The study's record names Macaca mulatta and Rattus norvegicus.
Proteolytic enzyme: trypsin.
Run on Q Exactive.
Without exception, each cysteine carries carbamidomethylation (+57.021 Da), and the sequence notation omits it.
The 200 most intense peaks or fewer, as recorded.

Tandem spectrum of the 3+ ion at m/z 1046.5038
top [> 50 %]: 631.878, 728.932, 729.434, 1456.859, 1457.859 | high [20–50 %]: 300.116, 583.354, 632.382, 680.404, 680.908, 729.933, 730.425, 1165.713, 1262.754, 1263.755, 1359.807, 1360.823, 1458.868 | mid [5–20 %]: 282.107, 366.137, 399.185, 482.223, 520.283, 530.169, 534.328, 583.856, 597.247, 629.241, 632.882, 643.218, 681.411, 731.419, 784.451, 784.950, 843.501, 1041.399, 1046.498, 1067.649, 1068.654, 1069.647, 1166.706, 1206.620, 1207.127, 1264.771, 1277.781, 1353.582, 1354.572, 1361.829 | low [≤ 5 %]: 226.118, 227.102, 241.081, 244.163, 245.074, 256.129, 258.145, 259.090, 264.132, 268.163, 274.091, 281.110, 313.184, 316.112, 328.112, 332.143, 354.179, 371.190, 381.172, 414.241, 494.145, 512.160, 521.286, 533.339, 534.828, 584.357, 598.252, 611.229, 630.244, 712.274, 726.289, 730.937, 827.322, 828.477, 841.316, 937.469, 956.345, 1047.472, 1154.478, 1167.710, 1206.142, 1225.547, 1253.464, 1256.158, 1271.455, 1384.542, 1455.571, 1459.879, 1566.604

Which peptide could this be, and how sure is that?
DDPSDVT(ph)DEDEALAQPPPPPKLPLPTFR
Posterior probability: 90%
Competing matches: nothing close

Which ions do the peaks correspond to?
m/z 728.93: y13++
m/z 729.43: y13++ isotope
m/z 1456.86: y13
m/z 1457.86: y13 isotope
m/z 631.88: y11++
m/z 632.38: y11++ isotope
m/z 1359.81: y12
m/z 1262.75: y11
m/z 680.40: y12++
m/z 729.93: y13++ 2nd isotope
m/z 680.91: y12++ isotope
m/z 730.43: y6
m/z 1458.87: y13 2nd isotope
m/z 1263.76: y11 isotope
m/z 583.35: y10++
m/z 300.12: a3
m/z 1165.71: y10
m/z 583.86: y10++ isotope
m/z 632.88: y11++ 2nd isotope
m/z 1068.65: y9
m/z 629.24: b6
m/z 784.45: y14-NH3++
m/z 681.41: y12++ 2nd isotope
m/z 520.28: y4
m/z 784.95: y14-NH3++ isotope
m/z 530.17: b5
m/z 399.19: int. PSDV
m/z 843.50: y7
m/z 1206.14: y22-H3PO4++
m/z 584.36: y10++ 2nd isotope
m/z 512.16: b5-H2O
m/z 630.24: b6 isotope
m/z 1271.46: b12-H3PO4
m/z 956.35: b9-H3PO4
m/z 1459.88: y13 3rd isotope
m/z 1455.57: b14-H3PO4
m/z 226.12: int. QP
m/z 712.27: b7-H3PO4
m/z 1384.54: b13-H3PO4
m/z 313.18: int. LAQ
m/z 828.48: y15++
m/z 328.11: b3
m/z 521.29: y4 isotope
m/z 611.23: b6-H2O
m/z 533.34: int. PPPKL
m/z 316.11: int. DEA
m/z 245.07: int. DE